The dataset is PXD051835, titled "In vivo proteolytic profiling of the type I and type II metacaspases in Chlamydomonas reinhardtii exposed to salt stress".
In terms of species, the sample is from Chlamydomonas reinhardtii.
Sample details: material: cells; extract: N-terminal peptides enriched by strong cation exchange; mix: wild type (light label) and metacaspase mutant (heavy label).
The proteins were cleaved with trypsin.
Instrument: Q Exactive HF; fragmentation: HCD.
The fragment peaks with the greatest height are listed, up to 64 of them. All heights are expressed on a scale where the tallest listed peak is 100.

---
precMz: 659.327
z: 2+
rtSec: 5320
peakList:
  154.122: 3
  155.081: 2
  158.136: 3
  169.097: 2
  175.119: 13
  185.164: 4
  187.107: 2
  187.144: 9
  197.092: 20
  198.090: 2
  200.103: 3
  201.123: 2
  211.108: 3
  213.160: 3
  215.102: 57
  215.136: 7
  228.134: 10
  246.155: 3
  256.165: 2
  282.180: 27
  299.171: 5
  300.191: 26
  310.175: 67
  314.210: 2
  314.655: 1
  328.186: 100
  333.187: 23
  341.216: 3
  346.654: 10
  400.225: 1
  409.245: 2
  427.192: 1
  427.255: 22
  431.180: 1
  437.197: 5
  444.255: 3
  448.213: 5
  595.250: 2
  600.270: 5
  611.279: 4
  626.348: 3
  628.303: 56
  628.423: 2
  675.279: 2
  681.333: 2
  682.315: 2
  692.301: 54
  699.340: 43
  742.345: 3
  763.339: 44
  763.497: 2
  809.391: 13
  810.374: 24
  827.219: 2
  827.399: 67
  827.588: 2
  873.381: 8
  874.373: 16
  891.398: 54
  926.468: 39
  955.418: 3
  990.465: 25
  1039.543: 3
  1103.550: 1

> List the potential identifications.
(+42.01)-ATLVQAPM(+15.99)DSAR
Confidence in the match: very strong, 99%
Runners-up: none

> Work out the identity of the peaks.
175.119 y1; 246.155 y2; 333.187 y3; 448.213 y4; 595.250 y5; 692.301 y6; 346.654 y6(2+); 763.339 y7; 891.398 y8; 990.465 y9; 1103.550 y10; 215.102 b2; 328.186 b3; 427.255 b4; 626.348 b6; 628.303 y6-CH4SO; 675.279 y6-NH3; 314.655 y6-CH4SO(2+); 699.340 y7-CH4SO; 827.399 y8-CH4SO; 873.381 y8-H2O; 874.373 y8-NH3; 437.197 y8-H2O(2+); 926.468 y9-CH4SO; 197.092 b2-H2O; 310.175 b3-H2O; 409.245 b4-H2O; 187.107 a2; 300.191 a3; 169.097 AP internal; 185.164 LV-CO internal; 187.144 TL-CO internal; 200.103 QA internal; 213.160 LV internal; 215.136 TL internal; 228.134 VQ internal; 299.171 VQA internal; 314.210 TLV internal; 341.216 LVQ internal